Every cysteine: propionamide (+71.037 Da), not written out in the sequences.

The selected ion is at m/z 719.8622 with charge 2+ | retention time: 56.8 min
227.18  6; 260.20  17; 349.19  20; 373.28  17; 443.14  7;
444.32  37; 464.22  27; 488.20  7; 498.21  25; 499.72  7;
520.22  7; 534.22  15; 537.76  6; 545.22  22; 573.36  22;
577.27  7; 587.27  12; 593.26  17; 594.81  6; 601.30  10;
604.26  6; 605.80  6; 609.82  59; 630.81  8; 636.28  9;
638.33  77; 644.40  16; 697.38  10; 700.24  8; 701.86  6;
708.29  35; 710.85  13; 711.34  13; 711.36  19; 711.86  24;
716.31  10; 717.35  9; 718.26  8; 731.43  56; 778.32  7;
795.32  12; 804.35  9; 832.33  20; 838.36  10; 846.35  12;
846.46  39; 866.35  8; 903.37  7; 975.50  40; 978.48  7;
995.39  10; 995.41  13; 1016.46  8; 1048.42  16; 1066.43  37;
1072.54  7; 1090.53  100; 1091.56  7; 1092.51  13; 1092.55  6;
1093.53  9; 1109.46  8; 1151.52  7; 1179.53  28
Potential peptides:
#1 YGKDEDSAEALLK, 0.99
Mods: none | Theoretical neutral mass: 1437.6987 Da | Error: +7.7 ppm | Matched intensity: 70% | Bond coverage: 11 of 12 | Observed mass: 1437.710 Da | Order not fixed by the main ion series: L12-K13
Labelled peaks:
m/z 227.18: int LL
m/z 260.20: y(2)
m/z 349.19: b(3)
m/z 373.28: y(3)
m/z 444.32: y(4)
m/z 464.22: b(4)
m/z 488.20: int KDED
m/z 498.21: b(9)^2+
m/z 573.36: y(5)
m/z 593.26: b(5)
m/z 601.30: y(11)-17^2+
m/z 609.82: y(11)^2+
m/z 638.33: y(12)^2+
m/z 644.40: y(6)
m/z 708.29: b(6)
m/z 710.85: parent-18^2+
m/z 711.34: parent-17^2+
m/z 731.43: y(7)
m/z 795.32: b(7)
m/z 838.36: a(8)
m/z 846.46: y(8)
m/z 866.35: b(8)
m/z 975.50: y(9)
m/z 995.39: b(9)
m/z 1048.42: b(10)-18
m/z 1066.43: b(10)
m/z 1072.54: y(10)-18
m/z 1090.53: y(10)
m/z 1151.52: a(11)
m/z 1179.53: b(11)

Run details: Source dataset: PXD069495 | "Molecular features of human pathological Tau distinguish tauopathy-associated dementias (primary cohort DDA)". Origin (species): Homo sapiens. Conditions of this sample: material: cerebral cortex; clinical group: Alzheimer disease; extract: sarkosyl-insoluble fraction. enzyme=trypsin. Spectrometer: timsTOF Pro.